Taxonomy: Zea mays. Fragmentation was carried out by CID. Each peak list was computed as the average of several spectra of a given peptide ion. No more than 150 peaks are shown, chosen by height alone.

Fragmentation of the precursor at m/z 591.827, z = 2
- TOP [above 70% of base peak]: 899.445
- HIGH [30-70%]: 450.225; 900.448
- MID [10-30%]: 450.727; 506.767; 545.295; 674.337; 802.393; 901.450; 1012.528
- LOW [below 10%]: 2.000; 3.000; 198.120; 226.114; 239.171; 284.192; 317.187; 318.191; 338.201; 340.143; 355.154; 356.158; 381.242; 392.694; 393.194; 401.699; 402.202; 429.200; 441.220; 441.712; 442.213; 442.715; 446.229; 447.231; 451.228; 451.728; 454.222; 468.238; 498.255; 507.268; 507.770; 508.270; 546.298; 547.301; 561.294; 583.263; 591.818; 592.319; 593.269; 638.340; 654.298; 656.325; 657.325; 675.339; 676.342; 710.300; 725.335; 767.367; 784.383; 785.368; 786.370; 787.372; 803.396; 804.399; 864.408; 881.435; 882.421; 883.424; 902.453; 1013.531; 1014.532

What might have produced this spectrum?
* AVLPQEVEAAR, probability 99%

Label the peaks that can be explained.
  899.445 y8
  450.225 y8++
  900.448 y8 M+1
  674.337 y6
  802.393 y7
  450.727 y8++ M+1
  506.767 y9++
  901.450 y8 M+2
  545.295 y5
  1012.528 y9
  803.396 y7 M+1
  675.339 y6 M+1
  451.228 y8++ M+2
  507.268 y9++ M+1
  446.229 y4
  785.368 y7-NH3
  441.712 y8-NH3++
  1013.531 y9 M+1
  355.154 internal-PQE
  546.298 y5 M+1
  507.770 y9++ M+2
  284.192 b3
  804.399 y7 M+2
  317.187 y3
  882.421 y8-NH3
  442.213 y8-NH3++ M+1
  676.342 y6 M+2
  786.370 y7-NH3 M+1
  226.114 internal-PQ
  902.453 y8 M+3
  454.222 internal-PQEV
  1014.532 y9 M+2
  583.263 internal-PQEVE
  392.694 y7-H2O++
  401.699 y7++
  656.325 y6-H2O
  447.231 y4 M+1
  451.728 y8++ M+3
  883.424 y8-NH3 M+1
  654.298 internal-PQEVEA
  784.383 y7-H2O
  441.220 y8-H2O++
  468.238 internal-LPQE
  881.435 y8-H2O
  393.194 y7-H2O++ M+1
  591.818 precursor++
  442.715 y8-NH3++ M+2
  356.158 internal-PQE M+1
  657.325 y6-H2O M+1
  638.340 b6
  547.301 y5 M+2
  498.255 y9-NH3++
  508.270 y9++ M+3
  787.372 y7-NH3 M+2
  198.120 internal-PQ-CO
  592.319 precursor++ M+1
  402.202 y7++ M+1
  429.200 y4-NH3
  318.191 y3 M+1
  381.242 b4

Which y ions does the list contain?
y3, y4, y5, y6, y7, y8 and y9.

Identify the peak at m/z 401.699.
That's y7++ at m/z 401.699, in other words the last 7 residues (QEVEAAR), charge 2+.

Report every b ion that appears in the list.
b3, b4 and b6.